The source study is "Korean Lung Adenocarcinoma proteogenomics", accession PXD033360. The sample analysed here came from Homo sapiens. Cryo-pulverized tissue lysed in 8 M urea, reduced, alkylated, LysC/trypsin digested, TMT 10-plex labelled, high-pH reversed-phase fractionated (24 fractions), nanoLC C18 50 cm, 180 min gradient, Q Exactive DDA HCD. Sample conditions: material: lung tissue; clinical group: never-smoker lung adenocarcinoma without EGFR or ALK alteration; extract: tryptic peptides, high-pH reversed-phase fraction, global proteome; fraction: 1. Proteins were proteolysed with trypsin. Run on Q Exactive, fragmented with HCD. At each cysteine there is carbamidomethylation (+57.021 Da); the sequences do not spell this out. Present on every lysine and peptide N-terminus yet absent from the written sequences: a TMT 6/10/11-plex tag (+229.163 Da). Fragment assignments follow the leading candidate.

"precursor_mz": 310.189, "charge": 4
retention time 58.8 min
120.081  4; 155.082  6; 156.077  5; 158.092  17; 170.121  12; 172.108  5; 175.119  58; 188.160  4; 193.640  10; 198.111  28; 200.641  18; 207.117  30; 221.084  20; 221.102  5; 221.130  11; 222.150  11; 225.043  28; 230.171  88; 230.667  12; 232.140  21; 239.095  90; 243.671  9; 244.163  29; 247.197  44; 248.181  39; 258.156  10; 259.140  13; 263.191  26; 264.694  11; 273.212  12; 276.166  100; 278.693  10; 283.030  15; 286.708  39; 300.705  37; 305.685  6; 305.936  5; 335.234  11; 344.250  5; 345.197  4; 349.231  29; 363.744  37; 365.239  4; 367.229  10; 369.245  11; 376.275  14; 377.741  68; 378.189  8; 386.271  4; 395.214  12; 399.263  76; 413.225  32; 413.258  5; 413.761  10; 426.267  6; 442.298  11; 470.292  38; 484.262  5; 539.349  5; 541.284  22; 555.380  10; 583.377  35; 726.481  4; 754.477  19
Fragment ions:
y1 +R 175.119
y2 +T 276.166
y3 +H 413.225
y3 2+ 207.117
y4 +A 484.262
y5 +G 541.284
b1 +R 386.271
b1 2+ 193.640
b2 2+ +T 244.163
b3 2+ +L 300.705
b4 2+ +P 349.231
b5 +G 754.477
b5 2+ 377.741
b6 2+ +A 413.258
y1-NH3 158.092
y2-H2O 258.156
y2-NH3 259.140
y3-H2O 395.214
y3-H2O 2+ 198.111
b2-NH3 470.292
b3-NH3 583.377
a5 726.481
p-H2O 4+ 305.685
internal-PG 155.082
intact tag 230.171
p-H2O 4+ iso1 305.936
Candidate: RTLPGAHTR (confidence 0.99)
Formula: C50[13C]4H93N18[15N]O14
Theoretical neutral mass: 1236.7254 Da
Explained intensity: 51%
Organism: Homo sapiens
Neutral mass: 1236.727 Da
Order taken from the database: none